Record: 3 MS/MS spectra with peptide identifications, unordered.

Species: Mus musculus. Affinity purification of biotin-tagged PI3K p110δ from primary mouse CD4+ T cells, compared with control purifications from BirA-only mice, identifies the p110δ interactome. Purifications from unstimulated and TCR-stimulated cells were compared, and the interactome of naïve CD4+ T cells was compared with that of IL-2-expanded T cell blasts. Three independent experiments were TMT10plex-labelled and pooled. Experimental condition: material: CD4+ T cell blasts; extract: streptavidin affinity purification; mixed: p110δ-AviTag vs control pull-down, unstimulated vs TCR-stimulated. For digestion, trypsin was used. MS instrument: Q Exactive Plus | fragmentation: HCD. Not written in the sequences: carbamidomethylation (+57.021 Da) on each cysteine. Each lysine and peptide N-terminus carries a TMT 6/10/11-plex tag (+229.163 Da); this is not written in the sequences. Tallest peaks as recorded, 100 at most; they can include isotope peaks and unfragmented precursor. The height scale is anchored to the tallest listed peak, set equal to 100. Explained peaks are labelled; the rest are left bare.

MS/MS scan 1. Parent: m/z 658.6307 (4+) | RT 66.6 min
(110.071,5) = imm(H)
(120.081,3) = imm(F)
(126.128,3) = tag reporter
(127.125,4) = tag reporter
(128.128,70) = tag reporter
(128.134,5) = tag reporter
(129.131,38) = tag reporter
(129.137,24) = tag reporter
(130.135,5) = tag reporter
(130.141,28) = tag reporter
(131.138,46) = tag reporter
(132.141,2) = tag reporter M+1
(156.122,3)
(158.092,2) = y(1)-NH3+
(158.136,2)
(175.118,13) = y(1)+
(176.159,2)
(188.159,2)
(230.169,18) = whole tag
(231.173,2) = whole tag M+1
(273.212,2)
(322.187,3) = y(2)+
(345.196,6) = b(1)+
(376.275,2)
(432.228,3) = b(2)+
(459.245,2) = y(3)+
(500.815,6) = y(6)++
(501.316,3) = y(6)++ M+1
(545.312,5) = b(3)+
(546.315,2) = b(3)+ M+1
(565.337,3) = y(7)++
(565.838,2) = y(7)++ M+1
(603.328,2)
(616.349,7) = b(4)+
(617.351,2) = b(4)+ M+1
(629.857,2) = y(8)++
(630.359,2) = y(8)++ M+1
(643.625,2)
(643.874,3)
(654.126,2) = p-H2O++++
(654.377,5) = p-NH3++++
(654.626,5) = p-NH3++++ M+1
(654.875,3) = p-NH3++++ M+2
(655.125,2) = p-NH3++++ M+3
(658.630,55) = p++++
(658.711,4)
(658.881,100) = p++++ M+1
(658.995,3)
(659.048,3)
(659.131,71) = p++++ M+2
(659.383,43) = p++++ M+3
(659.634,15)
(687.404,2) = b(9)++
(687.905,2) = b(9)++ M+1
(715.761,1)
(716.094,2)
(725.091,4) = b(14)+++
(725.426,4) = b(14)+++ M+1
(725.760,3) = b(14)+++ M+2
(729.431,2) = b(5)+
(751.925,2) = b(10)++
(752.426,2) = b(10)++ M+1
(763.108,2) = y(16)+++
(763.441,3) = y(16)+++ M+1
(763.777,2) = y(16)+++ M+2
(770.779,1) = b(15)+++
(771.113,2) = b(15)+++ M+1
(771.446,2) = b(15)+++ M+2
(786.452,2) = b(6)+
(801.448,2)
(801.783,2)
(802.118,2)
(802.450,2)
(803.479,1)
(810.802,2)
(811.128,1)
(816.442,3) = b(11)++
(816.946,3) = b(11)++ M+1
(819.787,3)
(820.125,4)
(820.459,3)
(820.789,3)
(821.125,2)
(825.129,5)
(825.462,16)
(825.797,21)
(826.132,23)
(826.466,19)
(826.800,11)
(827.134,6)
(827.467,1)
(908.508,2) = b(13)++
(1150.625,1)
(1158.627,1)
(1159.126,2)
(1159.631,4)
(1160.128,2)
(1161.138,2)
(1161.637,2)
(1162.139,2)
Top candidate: DSLALGKTEEEALKHFR [0.99]
Matched intensity: 77% | Residues whose order the peaks leave open: K7-E9, A12-L13

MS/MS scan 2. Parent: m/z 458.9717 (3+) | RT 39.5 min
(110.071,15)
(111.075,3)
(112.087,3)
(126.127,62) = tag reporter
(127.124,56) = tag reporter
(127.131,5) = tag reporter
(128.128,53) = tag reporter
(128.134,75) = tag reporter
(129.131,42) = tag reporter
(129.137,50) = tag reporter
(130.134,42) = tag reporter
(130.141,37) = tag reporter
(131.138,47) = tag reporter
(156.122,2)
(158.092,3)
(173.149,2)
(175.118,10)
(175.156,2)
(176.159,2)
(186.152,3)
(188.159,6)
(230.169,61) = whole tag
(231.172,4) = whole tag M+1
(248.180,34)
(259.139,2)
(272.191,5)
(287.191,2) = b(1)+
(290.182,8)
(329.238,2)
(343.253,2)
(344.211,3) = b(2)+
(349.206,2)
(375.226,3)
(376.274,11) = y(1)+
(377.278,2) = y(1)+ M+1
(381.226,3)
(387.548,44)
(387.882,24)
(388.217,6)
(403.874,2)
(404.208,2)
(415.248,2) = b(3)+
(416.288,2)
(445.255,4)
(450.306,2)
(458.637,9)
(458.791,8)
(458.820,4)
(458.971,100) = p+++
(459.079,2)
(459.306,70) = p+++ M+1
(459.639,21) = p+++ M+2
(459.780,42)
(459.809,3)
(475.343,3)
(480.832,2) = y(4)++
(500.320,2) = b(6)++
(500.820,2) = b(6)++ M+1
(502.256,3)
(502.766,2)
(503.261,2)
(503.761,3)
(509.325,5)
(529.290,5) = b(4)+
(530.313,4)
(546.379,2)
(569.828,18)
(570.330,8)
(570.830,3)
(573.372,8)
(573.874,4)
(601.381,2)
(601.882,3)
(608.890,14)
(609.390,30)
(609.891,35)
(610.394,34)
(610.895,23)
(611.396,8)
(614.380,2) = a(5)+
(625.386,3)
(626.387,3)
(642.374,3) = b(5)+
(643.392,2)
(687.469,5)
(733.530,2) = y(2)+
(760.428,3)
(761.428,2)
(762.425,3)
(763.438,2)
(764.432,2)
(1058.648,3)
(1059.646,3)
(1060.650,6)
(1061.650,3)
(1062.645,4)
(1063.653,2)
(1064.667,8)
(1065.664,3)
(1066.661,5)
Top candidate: GGANIKK [0.90]
Matched intensity: 59% | Residues whose order the peaks leave open: none

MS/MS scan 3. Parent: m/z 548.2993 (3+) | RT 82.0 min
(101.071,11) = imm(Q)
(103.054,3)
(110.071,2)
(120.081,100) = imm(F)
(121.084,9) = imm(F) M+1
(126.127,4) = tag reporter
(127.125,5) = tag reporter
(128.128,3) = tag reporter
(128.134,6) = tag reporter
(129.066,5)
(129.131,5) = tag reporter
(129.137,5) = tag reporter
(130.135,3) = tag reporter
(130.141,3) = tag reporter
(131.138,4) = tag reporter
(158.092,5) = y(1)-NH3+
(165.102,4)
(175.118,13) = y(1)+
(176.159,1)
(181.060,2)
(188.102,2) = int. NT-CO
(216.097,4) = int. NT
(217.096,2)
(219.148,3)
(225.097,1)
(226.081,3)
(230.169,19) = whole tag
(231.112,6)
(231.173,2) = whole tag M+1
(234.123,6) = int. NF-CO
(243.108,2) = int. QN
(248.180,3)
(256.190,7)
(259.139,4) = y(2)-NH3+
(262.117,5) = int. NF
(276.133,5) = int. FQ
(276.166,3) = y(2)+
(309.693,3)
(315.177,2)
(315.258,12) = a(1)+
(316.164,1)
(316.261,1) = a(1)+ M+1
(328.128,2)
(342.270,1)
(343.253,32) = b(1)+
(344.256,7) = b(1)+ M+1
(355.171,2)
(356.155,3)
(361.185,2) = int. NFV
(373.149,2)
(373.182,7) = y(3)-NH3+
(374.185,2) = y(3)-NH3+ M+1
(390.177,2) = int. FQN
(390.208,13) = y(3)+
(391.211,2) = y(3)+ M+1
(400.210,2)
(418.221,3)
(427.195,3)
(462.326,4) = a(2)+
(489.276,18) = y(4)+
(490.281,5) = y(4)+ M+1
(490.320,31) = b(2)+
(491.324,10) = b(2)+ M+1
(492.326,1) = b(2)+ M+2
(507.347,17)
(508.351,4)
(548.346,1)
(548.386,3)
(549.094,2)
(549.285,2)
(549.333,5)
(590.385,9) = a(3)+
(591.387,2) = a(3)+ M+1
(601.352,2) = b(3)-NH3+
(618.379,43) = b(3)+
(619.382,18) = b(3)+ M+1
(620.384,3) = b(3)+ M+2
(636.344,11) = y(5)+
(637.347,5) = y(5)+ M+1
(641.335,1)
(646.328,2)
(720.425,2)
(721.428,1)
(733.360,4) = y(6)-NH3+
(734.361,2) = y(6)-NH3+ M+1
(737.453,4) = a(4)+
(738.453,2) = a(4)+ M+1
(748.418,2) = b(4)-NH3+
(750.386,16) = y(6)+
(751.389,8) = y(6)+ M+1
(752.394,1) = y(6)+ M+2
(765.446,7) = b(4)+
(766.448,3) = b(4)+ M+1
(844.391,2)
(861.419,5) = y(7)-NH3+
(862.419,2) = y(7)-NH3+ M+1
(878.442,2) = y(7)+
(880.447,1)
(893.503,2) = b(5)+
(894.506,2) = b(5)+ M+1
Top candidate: IFQFQNFVNTR [0.99]
Matched intensity: 83% | Residues whose order the peaks leave open: none